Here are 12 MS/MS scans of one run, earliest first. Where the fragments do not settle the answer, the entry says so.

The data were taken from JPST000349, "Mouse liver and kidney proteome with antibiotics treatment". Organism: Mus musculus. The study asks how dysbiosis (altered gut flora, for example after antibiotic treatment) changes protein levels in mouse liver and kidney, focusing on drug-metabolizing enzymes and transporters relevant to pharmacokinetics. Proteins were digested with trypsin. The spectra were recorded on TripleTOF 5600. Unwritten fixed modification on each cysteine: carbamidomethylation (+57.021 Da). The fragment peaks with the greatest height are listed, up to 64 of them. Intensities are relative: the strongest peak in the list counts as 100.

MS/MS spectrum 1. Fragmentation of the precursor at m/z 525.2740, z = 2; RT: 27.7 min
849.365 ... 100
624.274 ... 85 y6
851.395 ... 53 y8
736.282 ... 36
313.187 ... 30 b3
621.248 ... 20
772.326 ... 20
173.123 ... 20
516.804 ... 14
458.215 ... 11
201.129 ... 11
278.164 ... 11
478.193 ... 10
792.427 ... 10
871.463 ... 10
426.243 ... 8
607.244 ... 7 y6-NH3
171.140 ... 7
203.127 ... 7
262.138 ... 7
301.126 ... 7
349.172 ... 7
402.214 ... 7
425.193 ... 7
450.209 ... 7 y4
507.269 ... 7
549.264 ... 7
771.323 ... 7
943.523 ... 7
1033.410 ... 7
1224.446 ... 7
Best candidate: VVNISSSMGR (90%)

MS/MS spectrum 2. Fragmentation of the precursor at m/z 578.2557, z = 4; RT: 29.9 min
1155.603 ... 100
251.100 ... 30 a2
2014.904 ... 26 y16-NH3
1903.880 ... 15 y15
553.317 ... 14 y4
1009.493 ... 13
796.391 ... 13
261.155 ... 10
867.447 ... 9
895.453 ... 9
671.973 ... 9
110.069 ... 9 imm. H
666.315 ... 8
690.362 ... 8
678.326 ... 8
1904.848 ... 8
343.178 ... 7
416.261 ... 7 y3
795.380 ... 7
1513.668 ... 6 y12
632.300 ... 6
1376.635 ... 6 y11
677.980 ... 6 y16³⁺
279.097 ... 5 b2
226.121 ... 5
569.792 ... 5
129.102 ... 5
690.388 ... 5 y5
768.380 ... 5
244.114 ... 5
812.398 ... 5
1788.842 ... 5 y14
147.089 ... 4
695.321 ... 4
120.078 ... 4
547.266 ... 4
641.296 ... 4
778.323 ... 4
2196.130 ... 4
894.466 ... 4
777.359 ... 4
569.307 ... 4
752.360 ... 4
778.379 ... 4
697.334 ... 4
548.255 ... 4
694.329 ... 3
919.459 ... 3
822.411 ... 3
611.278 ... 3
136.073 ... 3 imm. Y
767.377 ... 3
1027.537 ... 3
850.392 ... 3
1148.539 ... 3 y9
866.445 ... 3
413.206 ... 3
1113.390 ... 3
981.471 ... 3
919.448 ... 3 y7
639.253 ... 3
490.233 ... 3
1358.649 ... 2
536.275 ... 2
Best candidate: DYQDFQHLDNDNDHHQLR (99%)

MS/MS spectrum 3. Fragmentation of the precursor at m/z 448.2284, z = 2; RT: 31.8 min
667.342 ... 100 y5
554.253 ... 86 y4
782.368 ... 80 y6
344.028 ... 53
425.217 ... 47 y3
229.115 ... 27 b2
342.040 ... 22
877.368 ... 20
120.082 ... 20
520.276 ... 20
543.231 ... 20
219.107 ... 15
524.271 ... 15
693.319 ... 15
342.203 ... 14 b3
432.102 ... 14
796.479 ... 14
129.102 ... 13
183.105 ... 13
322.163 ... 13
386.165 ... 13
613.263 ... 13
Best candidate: LDLEYSR (98%)

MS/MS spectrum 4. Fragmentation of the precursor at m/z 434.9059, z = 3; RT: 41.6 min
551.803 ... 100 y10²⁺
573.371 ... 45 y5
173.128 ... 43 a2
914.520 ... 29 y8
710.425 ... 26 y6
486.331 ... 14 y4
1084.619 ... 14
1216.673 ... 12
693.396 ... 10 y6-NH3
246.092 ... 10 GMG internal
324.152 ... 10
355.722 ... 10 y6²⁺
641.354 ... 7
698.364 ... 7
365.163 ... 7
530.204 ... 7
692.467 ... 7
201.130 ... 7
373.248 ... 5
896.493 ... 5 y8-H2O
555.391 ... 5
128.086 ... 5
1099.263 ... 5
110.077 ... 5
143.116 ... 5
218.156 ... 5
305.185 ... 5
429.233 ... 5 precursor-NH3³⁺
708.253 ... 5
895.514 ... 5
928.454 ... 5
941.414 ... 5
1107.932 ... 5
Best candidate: SLGMGFHSLVVR (90%)

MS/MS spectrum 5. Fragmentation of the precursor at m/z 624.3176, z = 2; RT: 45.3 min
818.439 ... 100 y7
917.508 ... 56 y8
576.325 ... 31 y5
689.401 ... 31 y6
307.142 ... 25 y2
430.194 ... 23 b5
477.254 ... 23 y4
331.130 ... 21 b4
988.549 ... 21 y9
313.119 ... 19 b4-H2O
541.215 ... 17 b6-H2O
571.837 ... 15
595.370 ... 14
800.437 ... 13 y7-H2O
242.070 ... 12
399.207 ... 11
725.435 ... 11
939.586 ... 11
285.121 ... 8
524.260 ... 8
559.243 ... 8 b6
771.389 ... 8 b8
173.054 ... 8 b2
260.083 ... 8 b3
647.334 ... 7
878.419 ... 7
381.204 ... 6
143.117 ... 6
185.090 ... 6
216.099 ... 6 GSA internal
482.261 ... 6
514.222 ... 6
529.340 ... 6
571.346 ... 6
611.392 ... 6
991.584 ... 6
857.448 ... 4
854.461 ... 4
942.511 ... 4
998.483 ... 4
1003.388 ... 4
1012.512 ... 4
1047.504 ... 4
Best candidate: DGSAVEIVGLCK (99%)

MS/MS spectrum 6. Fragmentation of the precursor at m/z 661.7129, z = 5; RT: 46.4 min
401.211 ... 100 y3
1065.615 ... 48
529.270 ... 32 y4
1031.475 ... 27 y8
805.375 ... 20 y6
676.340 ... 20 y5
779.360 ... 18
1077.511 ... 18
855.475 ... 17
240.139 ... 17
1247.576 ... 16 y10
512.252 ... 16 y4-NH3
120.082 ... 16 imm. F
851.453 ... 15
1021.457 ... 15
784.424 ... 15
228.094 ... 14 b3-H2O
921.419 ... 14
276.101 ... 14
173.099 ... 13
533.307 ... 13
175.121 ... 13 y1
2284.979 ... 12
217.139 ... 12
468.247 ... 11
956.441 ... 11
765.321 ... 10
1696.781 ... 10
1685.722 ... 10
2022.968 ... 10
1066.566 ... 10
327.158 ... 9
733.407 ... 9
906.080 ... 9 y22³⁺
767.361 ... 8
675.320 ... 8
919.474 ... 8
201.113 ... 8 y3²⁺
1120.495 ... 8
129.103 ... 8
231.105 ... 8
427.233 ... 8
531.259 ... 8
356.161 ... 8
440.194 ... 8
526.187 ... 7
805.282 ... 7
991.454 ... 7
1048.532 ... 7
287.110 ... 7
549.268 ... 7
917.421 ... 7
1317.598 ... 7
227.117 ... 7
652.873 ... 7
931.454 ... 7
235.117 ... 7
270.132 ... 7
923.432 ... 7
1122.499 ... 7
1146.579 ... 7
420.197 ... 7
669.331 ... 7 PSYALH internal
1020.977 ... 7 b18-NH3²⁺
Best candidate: GSTVMIPSYALHHDPQHWSEPEEFQPER (90%)

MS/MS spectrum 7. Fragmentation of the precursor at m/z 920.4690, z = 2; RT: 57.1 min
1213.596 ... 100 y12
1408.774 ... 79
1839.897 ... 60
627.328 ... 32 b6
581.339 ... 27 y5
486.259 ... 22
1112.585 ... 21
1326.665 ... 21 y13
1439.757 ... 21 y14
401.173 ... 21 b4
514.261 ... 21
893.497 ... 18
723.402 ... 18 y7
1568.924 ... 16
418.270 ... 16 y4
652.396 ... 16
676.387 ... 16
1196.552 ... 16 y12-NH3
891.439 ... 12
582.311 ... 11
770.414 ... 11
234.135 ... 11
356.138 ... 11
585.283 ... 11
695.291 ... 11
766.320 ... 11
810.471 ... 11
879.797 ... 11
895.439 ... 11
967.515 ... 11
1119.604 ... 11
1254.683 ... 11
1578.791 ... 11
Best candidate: DDLGLITSSQSAAYAISK (90%)

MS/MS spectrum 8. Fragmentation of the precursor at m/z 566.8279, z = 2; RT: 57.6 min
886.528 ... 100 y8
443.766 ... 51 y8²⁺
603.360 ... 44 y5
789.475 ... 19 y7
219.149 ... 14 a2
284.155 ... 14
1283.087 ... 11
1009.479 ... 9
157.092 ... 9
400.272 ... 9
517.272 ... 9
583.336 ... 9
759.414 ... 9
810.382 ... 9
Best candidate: VFPSVPLFAR (90%)

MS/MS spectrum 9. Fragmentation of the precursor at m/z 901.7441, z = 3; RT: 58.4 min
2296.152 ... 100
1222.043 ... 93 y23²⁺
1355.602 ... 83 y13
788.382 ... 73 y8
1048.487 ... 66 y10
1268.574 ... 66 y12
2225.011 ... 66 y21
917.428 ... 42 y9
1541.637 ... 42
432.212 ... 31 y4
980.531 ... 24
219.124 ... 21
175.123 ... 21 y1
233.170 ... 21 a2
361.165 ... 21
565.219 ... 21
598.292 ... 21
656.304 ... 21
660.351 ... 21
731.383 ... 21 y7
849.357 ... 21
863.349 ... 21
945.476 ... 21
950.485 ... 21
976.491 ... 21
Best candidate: IFFAGTETASHWSGYMEGAVEAGER (90%)

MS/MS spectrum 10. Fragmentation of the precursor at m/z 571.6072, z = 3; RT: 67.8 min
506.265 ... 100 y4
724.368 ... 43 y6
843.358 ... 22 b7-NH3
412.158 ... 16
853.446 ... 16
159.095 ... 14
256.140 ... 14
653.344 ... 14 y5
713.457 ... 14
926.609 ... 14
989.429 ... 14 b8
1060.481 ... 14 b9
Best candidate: FDLNSPWEAFPAYR (60%); or none of these (40%)

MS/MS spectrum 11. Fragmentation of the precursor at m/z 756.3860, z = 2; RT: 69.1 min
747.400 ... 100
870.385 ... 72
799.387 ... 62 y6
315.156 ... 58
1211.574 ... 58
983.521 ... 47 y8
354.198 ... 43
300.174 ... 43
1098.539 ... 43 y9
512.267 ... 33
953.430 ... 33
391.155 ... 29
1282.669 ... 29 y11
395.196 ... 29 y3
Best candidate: QTALDIAAFWGYR (90%)

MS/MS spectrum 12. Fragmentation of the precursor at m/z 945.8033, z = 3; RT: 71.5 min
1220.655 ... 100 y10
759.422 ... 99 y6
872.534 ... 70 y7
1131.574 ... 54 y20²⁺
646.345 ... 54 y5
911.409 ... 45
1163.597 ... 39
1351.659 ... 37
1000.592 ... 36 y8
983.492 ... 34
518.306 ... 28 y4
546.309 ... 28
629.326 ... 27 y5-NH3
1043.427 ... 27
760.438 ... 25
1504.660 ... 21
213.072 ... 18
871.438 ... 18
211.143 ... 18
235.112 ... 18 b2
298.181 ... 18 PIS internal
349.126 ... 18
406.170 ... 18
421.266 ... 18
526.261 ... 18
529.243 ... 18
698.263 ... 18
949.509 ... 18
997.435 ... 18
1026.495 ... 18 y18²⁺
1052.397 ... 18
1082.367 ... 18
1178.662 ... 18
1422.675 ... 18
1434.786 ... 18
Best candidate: SFEPLPISPSDDQAMGYQLLQETIR (90%)